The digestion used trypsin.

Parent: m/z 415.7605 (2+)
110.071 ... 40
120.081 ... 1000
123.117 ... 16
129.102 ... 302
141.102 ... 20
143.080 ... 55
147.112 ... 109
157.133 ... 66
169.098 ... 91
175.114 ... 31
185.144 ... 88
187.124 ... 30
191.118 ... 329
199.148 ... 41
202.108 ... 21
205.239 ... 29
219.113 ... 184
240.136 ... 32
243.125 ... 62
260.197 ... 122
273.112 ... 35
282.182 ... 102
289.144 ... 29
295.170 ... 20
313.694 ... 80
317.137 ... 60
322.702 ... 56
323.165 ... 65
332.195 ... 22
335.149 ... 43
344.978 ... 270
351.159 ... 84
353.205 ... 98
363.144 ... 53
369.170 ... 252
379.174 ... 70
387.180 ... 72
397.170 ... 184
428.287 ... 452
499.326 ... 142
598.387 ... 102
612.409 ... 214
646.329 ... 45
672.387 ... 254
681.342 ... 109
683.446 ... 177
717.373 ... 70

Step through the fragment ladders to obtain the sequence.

The precursor m/z of 415.7605 at charge 2+ translates to a neutral mass of 829.506 Da.

For the y series, read from the C-terminus and start from water plus a proton (19.018):
y1 147.112: +128.094 = K
y2 260.197: +113.085 = L/I
y4 428.287: +168.090 = a gap (could be A + P, in either order)
y5 499.326: +71.039 = A
y6 612.409: +113.083 = L/I
y7 683.446: +71.037 = A
Taking the last y ion from MH+ leaves 147.07 = F

Starting from a proton (1.007), the b series reads from the N-terminus:
b2 219.113: +218.106 = a gap (could be A + F, in either order)
b3 332.195: +113.082 = L/I

Partial sequence: FALA(168.090 Da)LK. L is written for L/I.

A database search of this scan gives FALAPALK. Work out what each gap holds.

168.090: PA, 168.090 by calculation
The whole peptide comes to 829.506 Da, against 829.506 measured.

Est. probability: 0.99
Fragment assignments: immonium F at 120.081 | y1-H2O at 129.102 | int AP-CO at 141.102 | y1 at 147.112 | int AP at 169.098 | a2 at 191.118 | b2 at 219.113 | int APA at 240.136 | y2 at 260.197 | int LAP at 282.182 | b3 at 332.195 | y4 at 428.287 | y5 at 499.326 | y6 at 612.409 | y7 at 683.446